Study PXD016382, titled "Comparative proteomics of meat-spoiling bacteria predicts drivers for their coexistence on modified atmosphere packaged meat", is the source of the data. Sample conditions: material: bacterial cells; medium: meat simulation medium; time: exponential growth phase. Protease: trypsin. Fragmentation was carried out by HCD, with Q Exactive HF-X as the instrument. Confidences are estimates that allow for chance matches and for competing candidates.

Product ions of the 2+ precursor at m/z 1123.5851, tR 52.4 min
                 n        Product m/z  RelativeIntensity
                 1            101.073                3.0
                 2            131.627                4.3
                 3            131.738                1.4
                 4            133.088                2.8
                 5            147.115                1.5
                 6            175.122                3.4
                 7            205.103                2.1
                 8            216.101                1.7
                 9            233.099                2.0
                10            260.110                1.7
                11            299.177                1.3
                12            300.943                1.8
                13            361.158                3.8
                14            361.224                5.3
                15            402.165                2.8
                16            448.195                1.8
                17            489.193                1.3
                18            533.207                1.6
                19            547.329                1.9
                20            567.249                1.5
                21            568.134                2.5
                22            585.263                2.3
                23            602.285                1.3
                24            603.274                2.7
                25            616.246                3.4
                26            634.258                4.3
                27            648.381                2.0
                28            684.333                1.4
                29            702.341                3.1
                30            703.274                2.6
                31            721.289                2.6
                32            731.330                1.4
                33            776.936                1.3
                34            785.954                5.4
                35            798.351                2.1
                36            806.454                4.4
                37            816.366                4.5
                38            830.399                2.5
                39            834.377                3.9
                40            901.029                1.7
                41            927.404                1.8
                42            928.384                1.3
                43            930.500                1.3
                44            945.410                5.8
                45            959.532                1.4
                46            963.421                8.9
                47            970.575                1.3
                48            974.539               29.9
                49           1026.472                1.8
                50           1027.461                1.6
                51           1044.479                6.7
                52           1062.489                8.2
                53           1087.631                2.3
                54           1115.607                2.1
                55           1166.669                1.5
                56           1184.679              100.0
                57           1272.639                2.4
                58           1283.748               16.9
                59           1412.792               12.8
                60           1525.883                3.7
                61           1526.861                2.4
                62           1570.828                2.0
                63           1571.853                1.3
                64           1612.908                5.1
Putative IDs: {"TMQSGESLEVPLPAGTTSVSVR": "99%"}
PTMs: none
Precursor mass error: +13.2 ppm
Explained intensity: 80%
Cleavages seen: 15 of 21
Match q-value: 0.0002
Organism: Carnobacterium maltaromaticum
Neutral mass: 2245.156 Da
Order not fixed by the main ion series: T1-M2, G5-E6, P13-A14, G15-T16, S18-V19, S20-V21
Fragment assignments:
y12	1184.679
y10	974.539
y13	1283.748
y14	1412.792
b9	963.421
b10	1062.489
b10-H2O	1044.479
b9-H2O	945.410
y3	361.224
y16	1612.908
b8-H2O	816.366
y8	806.454
b6	634.258
b8	834.377
b3	361.158
y15	1525.883
y1	175.122
b6-H2O	616.246
immonium Q	101.073
QSGE internal	402.165
b7-H2O	703.274
b7	721.289
b12	1272.639
y11	1087.631
a2	205.103
y6	648.381
b2	233.099
y5	547.329
b4	448.195
MQ internal	260.110
QS internal	216.101
y12-H2O	1166.669